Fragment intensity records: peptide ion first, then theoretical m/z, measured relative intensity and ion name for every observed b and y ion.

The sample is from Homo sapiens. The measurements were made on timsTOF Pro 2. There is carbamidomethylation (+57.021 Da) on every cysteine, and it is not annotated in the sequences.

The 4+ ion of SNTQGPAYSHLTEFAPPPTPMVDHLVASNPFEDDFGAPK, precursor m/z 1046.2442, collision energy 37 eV
  (244.166 59) y(2)
  (303.130 40) b(3)
  (578.773 17) b(11)++
  (656.300 26) b(7)
  (693.818 31) b(13)++
  (767.352 43) b(14)++
  (802.871 30) b(15)++
  (803.891 100) y(15)++
  (851.397 41) b(16)++
  (1043.454 41) b(10)
  (1047.500 89) b(20)++
  (1156.538 31) b(11)
  (1192.565 44) y(22)++
  (1241.091 61) y(23)++
  (1288.597 9) b(24)++
  (1289.618 41) y(24)++
  (1323.585 35) y(12)
  (1533.697 18) b(14)
  (1604.734 16) b(15)

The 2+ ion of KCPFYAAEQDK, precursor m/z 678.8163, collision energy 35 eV
  (289.133 55) b(2)
  (590.278 59) y(5)
  (661.315 50) y(6)
  (824.378 37) y(7)
  (838.392 55) b(7)
  (967.434 33) b(8)
  (971.447 100) y(8)
  (1068.500 50) y(9)
  (1210.520 27) b(10)

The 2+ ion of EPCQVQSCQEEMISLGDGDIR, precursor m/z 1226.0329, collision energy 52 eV
  (288.203 100) y(2)
  (460.251 49) y(4)
  (515.192 82) b(4)
  (632.300 73) y(6)
  (745.384 29) y(7)
  (832.416 50) y(8)
  (945.500 46) y(9)
  (1117.440 38) b(9)

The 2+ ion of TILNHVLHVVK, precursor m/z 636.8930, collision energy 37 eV
  (328.223 65) b(3)
  (345.250 58) y(3)
  (579.325 55) b(5)
  (595.393 44) y(5)
  (678.393 46) b(6)
  (694.461 43) y(6)
  (791.477 73) b(7)
  (831.520 36) y(7)
  (928.536 53) b(8)
  (945.563 37) y(8)
  (1027.605 33) b(9)
  (1058.647 100) y(9)
  (1126.673 47) b(10)